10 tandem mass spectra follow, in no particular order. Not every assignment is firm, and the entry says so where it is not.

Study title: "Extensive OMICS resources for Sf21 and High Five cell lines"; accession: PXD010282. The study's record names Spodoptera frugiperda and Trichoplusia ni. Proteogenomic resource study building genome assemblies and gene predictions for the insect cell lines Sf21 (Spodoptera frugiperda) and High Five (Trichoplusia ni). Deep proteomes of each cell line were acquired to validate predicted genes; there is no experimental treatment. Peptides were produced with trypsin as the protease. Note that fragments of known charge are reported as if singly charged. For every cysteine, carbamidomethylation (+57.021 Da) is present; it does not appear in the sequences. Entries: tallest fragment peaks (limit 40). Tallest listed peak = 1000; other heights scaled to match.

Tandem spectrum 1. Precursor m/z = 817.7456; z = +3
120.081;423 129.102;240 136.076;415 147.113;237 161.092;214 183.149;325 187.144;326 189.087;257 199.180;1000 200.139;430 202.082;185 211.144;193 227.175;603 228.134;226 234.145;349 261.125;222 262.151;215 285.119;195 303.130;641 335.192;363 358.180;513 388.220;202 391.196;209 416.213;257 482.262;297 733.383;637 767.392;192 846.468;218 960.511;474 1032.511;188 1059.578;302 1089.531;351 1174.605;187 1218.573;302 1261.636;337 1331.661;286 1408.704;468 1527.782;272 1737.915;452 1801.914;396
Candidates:
* TSNLYAPIM(ox)LLEGHQGEVFTSK 0.99
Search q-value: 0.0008; Observed mass: 2450.215 Da; Order taken from the database: T1-S2, Y5-A6, P7-L10, H14-Q15, G16-V18
Fragment annotation: Imm-F 120.081, y1-H2O 129.102, Imm-Y 136.076, y1 147.113, a2 161.092, b2 189.087, y2 234.145, b3-H2O 285.119, b3 303.130, y3 335.192, PIM(ox) internal 358.180, a4 388.220, NLY internal 391.196, b4 416.213, y4 482.262, y7 767.392, y9 1032.511, y10 1089.531, y11 1218.573, y12 1331.661, y14-CH4SO 1527.782, y16-CH4SO 1737.915, y16 1801.914

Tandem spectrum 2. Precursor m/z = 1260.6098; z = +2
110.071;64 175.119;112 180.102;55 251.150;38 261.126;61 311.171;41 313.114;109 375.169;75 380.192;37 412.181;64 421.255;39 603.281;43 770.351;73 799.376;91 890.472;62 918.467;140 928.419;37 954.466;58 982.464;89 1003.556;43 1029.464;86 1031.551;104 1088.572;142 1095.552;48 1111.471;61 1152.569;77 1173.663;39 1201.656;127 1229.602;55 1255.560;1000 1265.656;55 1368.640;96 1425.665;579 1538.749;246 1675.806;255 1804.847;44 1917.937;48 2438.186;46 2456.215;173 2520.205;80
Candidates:
* LM(ox)NLDLEHLGIPETEYSCTIR 0.99
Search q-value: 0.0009; Observed mass: 2519.205 Da; Order taken from the database: L1-M2, L4-D5, P12-E13, Y16-I20
Fragment annotation: Imm-H 110.071, y1 175.119, HL internal 251.150, b2 261.126, b3-CH4SO 311.171, b3 375.169, LEH internal 380.192, HLGI internal 421.255, b5 603.281, y6 799.376, b8-CH4SO 918.467, y7 928.419, a8 954.466, b8 982.464, y8 1029.464, b9-CH4SO 1031.551, b10-CH4SO 1088.572, b9 1095.552, b10 1152.569, b11-CH4SO 1201.656, y10 1255.560, b11 1265.656, y11 1368.640, y12 1425.665, y13 1538.749, y14 1675.806, y15 1804.847, y16 1917.937, precursor 2520.205

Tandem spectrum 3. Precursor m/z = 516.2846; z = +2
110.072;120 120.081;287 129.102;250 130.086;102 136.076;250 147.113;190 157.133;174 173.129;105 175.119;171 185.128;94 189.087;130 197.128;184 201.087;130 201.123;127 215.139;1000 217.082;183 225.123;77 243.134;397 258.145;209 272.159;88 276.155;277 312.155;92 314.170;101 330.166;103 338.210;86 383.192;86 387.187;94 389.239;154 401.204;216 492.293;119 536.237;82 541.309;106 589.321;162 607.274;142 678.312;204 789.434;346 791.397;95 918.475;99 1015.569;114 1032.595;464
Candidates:
* LESLAEIEK 0.99
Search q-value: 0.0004; Observed mass: 1030.555 Da; Order taken from the database: A5-E6
Fragment annotation: y1-H2O 129.102, y1-NH3 130.086, y1 147.113, LA-CO internal 157.133, SL-CO internal 173.129, LA internal 185.128, ES-CO internal 189.087, AE internal 201.087, SL internal 201.123, a2 215.139, ES internal 217.082, b2-H2O 225.123, b2 243.134, y2-H2O 258.145, SLA internal 272.159, y2 276.155, b3-H2O 312.155, LAE internal 314.170, b3 330.166, y3 389.239, ESLA internal 401.204, y5 589.321, y7 789.434, y8 918.475

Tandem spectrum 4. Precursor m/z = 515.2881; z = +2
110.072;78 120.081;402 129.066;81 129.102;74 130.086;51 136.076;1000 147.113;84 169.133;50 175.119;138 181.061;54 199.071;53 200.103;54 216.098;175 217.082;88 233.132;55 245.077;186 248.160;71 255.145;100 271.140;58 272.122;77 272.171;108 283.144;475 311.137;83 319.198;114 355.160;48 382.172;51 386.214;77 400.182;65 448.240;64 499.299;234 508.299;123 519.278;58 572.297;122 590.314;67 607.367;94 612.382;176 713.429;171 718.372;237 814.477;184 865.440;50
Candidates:
* TNTTILNPR 0.99
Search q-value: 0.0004; Observed mass: 1028.562 Da; Order taken from the database: T1-N2
Fragment annotation: y1 175.119, b2-NH3 199.071, b2 216.098, y2-NH3 255.145, y2 272.171, y3 386.214, b4-H2O 400.182, y4 499.299, y5 612.382, y6 713.429, y7 814.477

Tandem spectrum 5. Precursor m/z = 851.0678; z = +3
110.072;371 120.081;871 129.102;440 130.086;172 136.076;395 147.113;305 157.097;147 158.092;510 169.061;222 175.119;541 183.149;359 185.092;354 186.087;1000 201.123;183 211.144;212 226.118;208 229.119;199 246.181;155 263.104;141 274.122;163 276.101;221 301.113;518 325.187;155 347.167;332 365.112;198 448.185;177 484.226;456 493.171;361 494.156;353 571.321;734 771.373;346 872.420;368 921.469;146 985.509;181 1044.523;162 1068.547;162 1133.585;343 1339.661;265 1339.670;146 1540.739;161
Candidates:
* NADFIAAMLSEQQM(ox)LTSSIHGDR 0.45
* NADFIAAM(ox)LSEQQMLTSSIHGDR 0.45
Observed mass: 2550.182 Da
Fragment annotation for the leading candidate: Imm-H 110.072, Imm-F 120.081, a2 158.092, b2-NH3 169.061, y1 175.119, b2 186.087, LS internal 201.123, DF internal 263.104, AAM internal 274.122, QM(ox) internal 276.101, b3 301.113, y3 347.167, b4 448.185, y4 484.226, y7 771.373, y8 872.420, y9 985.509, y10-CH4SO 1068.547, y14-CH4SO 1540.739

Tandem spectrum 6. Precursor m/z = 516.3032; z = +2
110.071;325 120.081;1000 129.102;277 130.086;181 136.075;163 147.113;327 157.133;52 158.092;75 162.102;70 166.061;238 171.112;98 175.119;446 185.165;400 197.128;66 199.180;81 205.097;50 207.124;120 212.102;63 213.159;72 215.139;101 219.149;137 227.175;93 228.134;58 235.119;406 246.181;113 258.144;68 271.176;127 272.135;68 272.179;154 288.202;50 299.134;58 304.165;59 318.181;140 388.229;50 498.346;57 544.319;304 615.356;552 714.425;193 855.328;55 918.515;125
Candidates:
* LGFVAGVVNR 0.99
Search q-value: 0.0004; Observed mass: 1030.592 Da; Order taken from the database: G6-V7, V8-N9
Fragment annotation: Imm-F 120.081, y1-NH3 158.092, b2 171.112, y1 175.119, GF internal 205.097, VAG internal 228.134, y2-NH3 272.135, GFV internal 304.165, b3 318.181, y3 388.229, y5 544.319, y6 615.356, y7 714.425, y9 918.515

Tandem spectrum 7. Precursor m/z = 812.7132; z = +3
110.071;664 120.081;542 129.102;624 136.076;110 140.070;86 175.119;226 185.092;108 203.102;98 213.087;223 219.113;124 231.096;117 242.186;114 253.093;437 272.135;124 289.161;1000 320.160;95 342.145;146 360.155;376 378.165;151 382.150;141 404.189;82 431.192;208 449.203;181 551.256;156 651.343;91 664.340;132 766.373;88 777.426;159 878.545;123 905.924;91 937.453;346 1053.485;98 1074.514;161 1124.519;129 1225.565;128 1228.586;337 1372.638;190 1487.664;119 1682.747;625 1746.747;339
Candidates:
* ETFALKPM(ox)NCPGHCLIFDNR 0.50
* ETFALKPM(ox)NCPGHCLLFDNR 0.50
Observed mass: 2435.118 Da
Fragment annotation for the leading candidate: Imm-H 110.071, Imm-F 120.081, y1 175.119, a2 203.102, b2-H2O 213.087, FA internal 219.113, b2 231.096, LK internal 242.186, y2-NH3 272.135, y2 289.161, TFA internal 320.160, b3-H2O 360.155, b3 378.165, y3 404.189, b4-H2O 431.192, b4 449.203, y4 551.256, y5 664.340, y6 777.426, y7 937.453, y8 1074.514, y10 1228.586, y14-CH4SO 1682.747, y14 1746.747

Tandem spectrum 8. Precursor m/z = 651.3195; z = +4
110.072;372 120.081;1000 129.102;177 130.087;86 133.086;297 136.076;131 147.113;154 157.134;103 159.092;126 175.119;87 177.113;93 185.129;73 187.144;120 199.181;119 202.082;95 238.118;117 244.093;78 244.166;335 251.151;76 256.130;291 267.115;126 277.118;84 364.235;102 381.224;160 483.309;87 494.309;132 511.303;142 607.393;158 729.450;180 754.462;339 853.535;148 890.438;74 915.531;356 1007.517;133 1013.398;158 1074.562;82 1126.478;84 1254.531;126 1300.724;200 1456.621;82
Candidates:
* QDTEEYHQIQSNFEVFLLHPK 0.45
* QDTEEYHQLQSNFEVFLLHPK 0.45
Observed mass: 2601.249 Da
Fragment annotation for the leading candidate: Imm-H 110.072, Imm-F 120.081, y1-H2O 129.102, y1-NH3 130.087, Imm-Y 136.076, y1 147.113, SN internal 202.082, b2 244.093, y2 244.166, LH internal 251.151, FE internal 277.118, LLH internal 364.235, y3 381.224, y4 494.309, FLLH internal 511.303, y5 607.393, y6 754.462, y7 853.535, b8-H2O 1013.398, b9-H2O 1126.478, b10-H2O 1254.531

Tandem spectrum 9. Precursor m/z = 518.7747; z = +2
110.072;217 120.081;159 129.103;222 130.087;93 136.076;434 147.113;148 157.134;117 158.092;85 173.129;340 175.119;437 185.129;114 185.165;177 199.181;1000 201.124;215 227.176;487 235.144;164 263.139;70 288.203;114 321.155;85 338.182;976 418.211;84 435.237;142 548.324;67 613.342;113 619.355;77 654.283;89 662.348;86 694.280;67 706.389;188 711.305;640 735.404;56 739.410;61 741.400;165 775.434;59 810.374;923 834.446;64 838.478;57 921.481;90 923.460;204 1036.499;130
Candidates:
* ILVGNSDYR 0.99
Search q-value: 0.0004; Observed mass: 1035.535 Da; Order taken from the database: N5-D7
Fragment annotation: Imm-Y 136.076, y1-NH3 158.092, y1 175.119, a2 199.181, b2 227.176, y2-NH3 321.155, y2 338.182, y5 654.283, y6-NH3 694.280, y6 711.305, y7 810.374, y8 923.460

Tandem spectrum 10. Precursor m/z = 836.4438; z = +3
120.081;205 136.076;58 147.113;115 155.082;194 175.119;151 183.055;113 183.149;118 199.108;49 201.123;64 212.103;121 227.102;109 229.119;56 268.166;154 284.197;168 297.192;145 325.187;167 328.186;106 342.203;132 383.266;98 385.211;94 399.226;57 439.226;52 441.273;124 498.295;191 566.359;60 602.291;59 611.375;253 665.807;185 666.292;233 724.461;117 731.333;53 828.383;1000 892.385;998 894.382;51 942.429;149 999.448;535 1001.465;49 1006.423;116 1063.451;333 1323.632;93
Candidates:
* LGIVDLLVSPLGPGLGNPEENTM(ox)R 0.99
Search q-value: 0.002; Observed mass: 2506.310 Da; Order taken from the database: L1-I3, V8-G12, P13-L15, P18-E19, E20-N21, T22-M23
Fragment annotation: GP internal 155.082, y1 175.119, PE-CO internal 199.108, DL-CO internal 201.123, y3²⁺ 212.103, PE internal 227.102, DL internal 229.119, PLG internal 268.166, b3 284.197, LGPG internal 325.187, IVD internal 328.186, DLL internal 342.203, b4 383.266, GIVD internal 385.211, IVDL internal 441.273, b5 498.295, y5-CH4SO 602.291, b6 611.375, y12²⁺ 665.807, y5 666.292, b7 724.461, y6-CH4SO 731.333, y7-CH4SO 828.383, y7 892.385, y8-CH4SO 942.429, y9-CH4SO 999.448, y8 1006.423, y9 1063.451, y13-CH4SO 1323.632